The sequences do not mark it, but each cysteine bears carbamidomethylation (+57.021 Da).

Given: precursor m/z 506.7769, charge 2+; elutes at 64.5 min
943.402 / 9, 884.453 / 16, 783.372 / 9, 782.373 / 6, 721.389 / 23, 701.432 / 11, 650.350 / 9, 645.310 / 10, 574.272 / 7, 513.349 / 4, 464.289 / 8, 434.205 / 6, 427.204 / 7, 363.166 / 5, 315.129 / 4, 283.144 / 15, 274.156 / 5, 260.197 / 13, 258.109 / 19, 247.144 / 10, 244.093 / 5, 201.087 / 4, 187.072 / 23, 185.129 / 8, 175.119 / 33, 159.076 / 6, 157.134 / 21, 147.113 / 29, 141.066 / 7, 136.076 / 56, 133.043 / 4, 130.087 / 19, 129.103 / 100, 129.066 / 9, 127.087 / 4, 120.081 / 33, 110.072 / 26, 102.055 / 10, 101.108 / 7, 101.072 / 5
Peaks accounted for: 147.113 (y(1)), 260.197 (y(2)), 464.289 (y(4)), 650.350 (y(6)), 721.389 (y(7)), 884.453 (y(8)), 129.103 (y(1)-H2O), 130.087 (y(1)-NH3), 274.156 (b(2)-H2O), 101.108 (a(1)), 244.093 (internal GEG), 258.109 (internal AGE), 315.129 (internal AGEG), 102.055 (Imm-E), 120.081 (Imm-F), 136.076 (Imm-Y)
Proposed sequence: KYAGEGFLK (confidence 99%)
PTMs: none
Calculated monoisotopic mass: 1011.5389 Da
Protein's organism: Bordetella bronchiseptica
Neutral mass: 1011.539 Da
Probable co-eluting peptide: IAGEAMCHAFHDR, charge 3, m/z 505.56; its peaks: 175.119 (y(1)), 185.129 (b(2)), 427.204 (y(3)), 574.272 (y(4)), 645.310 (y(5)), 782.373 (y(6))

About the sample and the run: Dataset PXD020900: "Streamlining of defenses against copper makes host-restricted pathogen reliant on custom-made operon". The material is from Bordetella bronchiseptica. Sample details: material: cells; medium: Stainer-Scholte medium. Peptides were produced with trypsin as the protease. Analysis was carried out on Q Exactive.